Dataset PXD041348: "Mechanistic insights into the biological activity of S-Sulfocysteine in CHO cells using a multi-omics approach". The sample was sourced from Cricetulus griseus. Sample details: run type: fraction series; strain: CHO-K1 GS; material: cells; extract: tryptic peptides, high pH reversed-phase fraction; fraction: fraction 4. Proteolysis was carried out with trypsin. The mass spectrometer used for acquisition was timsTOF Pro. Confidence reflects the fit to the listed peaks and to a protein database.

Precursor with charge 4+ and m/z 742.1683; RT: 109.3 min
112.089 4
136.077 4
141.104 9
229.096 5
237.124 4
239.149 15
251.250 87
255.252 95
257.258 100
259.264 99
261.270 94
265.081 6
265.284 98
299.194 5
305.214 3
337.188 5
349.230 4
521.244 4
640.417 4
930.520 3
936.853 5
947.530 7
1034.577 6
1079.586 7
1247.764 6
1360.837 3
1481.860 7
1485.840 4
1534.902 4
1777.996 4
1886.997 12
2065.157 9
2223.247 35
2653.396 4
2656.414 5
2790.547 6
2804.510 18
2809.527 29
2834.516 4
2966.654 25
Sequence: [TMTpro]-VENK[TMTpro]PALSSNEQLC[Carbamidomethyl]FLVRPR 90%
Theoretical neutral mass: 2964.6464 Da; Bond coverage: 7 of 19; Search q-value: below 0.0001
Fragment assignments: 305.214 intact tag, 640.417 y5, 947.530 y7, 1247.764 b6, 1360.837 b7, 1534.902 b9, 1777.996 b11, 1886.997 y16